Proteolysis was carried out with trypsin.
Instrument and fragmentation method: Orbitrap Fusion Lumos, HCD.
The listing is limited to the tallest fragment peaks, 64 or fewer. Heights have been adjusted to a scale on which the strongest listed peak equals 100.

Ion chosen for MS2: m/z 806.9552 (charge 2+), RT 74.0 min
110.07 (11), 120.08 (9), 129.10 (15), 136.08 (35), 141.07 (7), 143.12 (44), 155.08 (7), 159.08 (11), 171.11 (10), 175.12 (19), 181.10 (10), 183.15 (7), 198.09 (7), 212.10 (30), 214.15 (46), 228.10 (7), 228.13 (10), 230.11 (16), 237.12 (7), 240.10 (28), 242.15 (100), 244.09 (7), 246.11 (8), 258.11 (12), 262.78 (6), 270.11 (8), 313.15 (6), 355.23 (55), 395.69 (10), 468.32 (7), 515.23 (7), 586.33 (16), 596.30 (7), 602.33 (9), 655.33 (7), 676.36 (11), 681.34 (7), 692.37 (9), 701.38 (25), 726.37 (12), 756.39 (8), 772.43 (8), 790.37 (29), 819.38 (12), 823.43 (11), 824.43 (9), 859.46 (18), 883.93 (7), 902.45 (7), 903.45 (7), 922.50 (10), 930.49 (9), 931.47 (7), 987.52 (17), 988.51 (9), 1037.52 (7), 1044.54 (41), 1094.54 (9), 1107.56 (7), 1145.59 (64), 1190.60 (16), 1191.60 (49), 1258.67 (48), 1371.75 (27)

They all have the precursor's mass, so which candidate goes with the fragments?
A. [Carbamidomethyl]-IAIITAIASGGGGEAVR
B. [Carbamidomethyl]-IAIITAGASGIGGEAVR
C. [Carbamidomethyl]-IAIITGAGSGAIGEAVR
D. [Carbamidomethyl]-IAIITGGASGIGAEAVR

Which one? D, [Carbamidomethyl]-IAIITGGASGIGAEAVR. b and y ion matches: 9 for A, 10 for B, 12 for C and 14 for D.

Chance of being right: 85%
Labelled peaks: b2 242.15 | y13 1145.59 | b3 355.23 | y14 1258.67 | a2 214.15 | a1 143.12 | y12 1044.54 | internal GAE-H2O 240.10 | y15 1371.75 | y1 175.12 | y9 859.46 | y11 987.52 | internal GAE 258.11 | internal TG 159.08 | b1 171.11 | internal GIG 228.13 | y10 930.49 | y6 602.33 | y8 772.43 | b4 468.32 | internal TG-H2O 141.07